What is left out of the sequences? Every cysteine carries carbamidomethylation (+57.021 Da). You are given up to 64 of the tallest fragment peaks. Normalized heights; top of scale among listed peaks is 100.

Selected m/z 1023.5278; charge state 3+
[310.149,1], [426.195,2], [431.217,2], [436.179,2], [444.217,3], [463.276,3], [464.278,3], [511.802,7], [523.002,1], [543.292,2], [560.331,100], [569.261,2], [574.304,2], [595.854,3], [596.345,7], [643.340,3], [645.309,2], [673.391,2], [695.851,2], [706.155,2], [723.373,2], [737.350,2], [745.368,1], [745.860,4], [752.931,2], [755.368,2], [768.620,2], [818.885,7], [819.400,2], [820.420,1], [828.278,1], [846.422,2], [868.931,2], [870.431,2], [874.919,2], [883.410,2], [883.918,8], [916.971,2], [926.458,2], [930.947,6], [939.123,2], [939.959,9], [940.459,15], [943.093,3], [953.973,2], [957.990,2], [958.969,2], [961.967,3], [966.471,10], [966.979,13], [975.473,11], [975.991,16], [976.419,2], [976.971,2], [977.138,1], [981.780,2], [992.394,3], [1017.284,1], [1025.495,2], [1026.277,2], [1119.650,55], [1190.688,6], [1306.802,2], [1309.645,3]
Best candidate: THAAGTPSEPSATVTVEELAPPPAPTLTVAR
Confidence: 60%
Marked peaks: 310.15 [b3], 463.28 [y9^2+], 511.80 [y10^2+], 560.33 [y11^2+], 595.85 [y12^2+], 645.31 [b14-H2O^2+], 745.37 [b16-H2O^2+], 818.89 [b17^2+], 883.41 [b18^2+], 930.95 [b19-H2O^2+], 939.96 [b19^2+], 940.46 [b19^2+ isotope], 966.47 [b20-H2O^2+], 966.98 [b20-H2O^2+ isotope], 975.47 [b20^2+], 1119.65 [y11], 1190.69 [y12]

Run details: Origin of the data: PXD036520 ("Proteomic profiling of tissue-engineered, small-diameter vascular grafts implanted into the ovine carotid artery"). This sample is of Ovis aries origin. Proteolytic enzyme: trypsin. The experiment used timsTOF Pro as its mass spectrometer.